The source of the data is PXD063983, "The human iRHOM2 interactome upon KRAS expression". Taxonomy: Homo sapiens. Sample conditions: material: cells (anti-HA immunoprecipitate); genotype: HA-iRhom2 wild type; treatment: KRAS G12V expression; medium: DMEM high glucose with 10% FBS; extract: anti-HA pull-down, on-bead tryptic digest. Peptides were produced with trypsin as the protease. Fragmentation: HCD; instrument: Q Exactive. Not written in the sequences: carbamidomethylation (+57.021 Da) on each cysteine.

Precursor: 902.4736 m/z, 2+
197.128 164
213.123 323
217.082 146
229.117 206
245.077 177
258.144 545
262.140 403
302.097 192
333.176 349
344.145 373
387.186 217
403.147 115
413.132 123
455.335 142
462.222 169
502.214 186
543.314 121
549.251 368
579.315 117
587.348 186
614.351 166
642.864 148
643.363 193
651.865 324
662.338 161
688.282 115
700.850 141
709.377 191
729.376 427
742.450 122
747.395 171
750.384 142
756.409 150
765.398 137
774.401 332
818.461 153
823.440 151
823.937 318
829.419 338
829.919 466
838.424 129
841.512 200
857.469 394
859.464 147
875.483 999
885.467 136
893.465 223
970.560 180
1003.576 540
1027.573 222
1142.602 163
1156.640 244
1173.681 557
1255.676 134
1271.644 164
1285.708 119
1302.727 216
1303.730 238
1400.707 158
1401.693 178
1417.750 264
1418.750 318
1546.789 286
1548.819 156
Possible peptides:
1. SAVEDEGLKGK[Dimethyl]ISEADK: 0.45
2. SAVEDEGLKGK[Dimethyl]LSEADK: 0.45
Neutral mass: 1802.933 Da
Fragment matches for the leading candidate:
- 217.082: int. SE
- 229.117: int. VE
- 245.077: int. ED
- 258.144: b_3
- 262.140: y_2
- 302.097: int. DEG
- 333.176: y_3
- 344.145: int. VED
- 387.186: b_4
- 403.147: int. SEAD
- 455.335: int. LKGK[Dimethyl]
- 462.222: y_4
- 502.214: b_5
- 549.251: y_5
- 587.348: y_11 2+
- 642.864: y_12-H2O 2+
- 643.363: y_12-H2O 2+ isotope
- 651.865: y_12 2+
- 662.338: y_6
- 688.282: b_7
- 709.377: y_13 2+
- 818.461: y_7
- 823.440: y_15 2+
- 829.419: b_16 2+
- 829.919: b_16 2+ isotope
- 857.469: y_8-H2O
- 875.483: y_8
- 893.465: prec-H2O 2+
- 1003.576: y_9
- 1142.602: b_11
- 1173.681: y_11
- 1255.676: b_12
- 1285.708: y_12-NH3
- 1302.727: y_12
- 1303.730: y_12 isotope
- 1417.750: y_13
- 1418.750: y_13 isotope
- 1546.789: y_14